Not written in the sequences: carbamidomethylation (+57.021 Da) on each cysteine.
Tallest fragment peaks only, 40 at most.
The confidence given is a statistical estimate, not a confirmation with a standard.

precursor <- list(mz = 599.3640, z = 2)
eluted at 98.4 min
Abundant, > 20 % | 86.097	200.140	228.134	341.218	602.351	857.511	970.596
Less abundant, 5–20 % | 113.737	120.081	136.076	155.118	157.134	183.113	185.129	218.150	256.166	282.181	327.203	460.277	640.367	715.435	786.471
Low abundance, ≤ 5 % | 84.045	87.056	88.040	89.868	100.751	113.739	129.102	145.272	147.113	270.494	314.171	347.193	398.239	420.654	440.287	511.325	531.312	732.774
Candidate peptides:
#1 NLLAAIAALEAK [very high]
Monoisotopic mass: 1196.7129 Da | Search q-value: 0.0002 | Order not shown by the fragments: N1-L2
Interpreted peaks:
- 84.045: Imm-E-H2O
- 86.097: Imm-L/I
- 87.056: a1
- 129.102: y1-H2O
- 147.113: y1
- 157.134: int. LA-CO
- 185.129: int. LA
- 200.140: a2
- 218.150: y2
- 228.134: b2
- 256.166: int. LAA
- 314.171: int. ALE
- 327.203: int. AAIA
- 341.218: b3
- 347.193: y3
- 460.277: y4
- 531.312: y5
- 602.351: y6
- 715.435: y7
- 786.471: y8
- 857.511: y9
- 970.596: y10

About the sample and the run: The protease used was trypsin. The instrument was Q Exactive.